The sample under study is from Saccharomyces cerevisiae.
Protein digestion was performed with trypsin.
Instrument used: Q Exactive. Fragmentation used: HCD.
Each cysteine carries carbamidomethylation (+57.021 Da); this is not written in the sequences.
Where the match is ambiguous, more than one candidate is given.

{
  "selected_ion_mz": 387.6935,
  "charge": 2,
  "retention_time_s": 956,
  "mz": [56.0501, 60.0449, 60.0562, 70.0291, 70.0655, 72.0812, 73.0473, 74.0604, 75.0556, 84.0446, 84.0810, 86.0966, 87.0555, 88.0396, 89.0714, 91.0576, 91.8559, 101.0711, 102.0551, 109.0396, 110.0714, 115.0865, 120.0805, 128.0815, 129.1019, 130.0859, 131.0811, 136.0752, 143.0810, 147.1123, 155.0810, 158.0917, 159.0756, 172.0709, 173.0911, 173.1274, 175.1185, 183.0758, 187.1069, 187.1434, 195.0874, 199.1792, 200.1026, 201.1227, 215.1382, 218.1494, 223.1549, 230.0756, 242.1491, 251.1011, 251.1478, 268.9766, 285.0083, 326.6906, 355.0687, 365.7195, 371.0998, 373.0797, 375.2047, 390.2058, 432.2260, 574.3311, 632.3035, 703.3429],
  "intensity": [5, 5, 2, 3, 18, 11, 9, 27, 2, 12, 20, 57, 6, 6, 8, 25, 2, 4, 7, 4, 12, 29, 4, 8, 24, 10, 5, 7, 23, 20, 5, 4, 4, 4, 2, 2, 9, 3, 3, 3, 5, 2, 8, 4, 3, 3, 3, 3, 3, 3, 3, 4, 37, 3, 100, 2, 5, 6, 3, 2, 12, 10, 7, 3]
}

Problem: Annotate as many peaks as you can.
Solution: [(147.1123, "y1"), (375.2047, "y3"), (432.2260, "y4"), (632.3035, "y6"), (703.3429, "y7"), (143.0810, "b2"), (129.1019, "y1-18"), (130.0859, "y1-17"), (115.0865, "a2"), (70.0655, "immonium P"), (84.0446, "immonium E-18"), (84.0810, "immonium K-17"), (102.0551, "immonium E")]

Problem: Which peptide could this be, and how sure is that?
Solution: AAAEGPMK
Chance of being right: 99%
Other possibilities: none found

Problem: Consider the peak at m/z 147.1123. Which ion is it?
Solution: That peak, m/z 147.1123, is y1: the last residue (K), charge 1+.

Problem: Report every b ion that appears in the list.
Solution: b2.